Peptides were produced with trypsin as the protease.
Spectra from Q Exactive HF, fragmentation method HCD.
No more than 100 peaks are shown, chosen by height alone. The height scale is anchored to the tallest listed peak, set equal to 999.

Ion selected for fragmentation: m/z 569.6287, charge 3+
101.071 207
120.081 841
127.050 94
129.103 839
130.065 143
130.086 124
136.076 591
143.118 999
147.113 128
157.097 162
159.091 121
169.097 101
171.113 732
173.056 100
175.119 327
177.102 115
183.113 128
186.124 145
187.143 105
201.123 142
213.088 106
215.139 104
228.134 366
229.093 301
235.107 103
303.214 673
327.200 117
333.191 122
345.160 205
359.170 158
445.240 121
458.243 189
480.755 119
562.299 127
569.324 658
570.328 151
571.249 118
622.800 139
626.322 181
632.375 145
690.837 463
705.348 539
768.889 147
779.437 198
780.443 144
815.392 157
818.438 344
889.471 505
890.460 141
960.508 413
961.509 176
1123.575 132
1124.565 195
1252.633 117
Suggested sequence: VAGVEGAYAALSEADKR
Posterior probability: 99%
Not ruled out: none in contention
Calculated mass: 1705.8635 Da
Bond coverage: 11 of 16
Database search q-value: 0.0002
Measured neutral mass: 1705.864 Da
Order not shown by the fragments: V1-A2, G6-A7, S12-D15
Assigned peaks:
175.12  y1
303.21  y2
705.35  y6
818.44  y7
889.47  y8
445.24  y8++
960.51  y9
480.76  y9++
1123.58  y10
562.30  y10++
626.32  y12++
690.84  y13++
768.89  y15++
171.11  b2
228.13  b3
327.20  b4
143.12  a2
129.10  internal GV-CO
157.10  internal GV
183.11  internal LS-H2O
201.12  internal LS
235.11  internal AY
136.08  imm(Y)
961.51  y9 isotope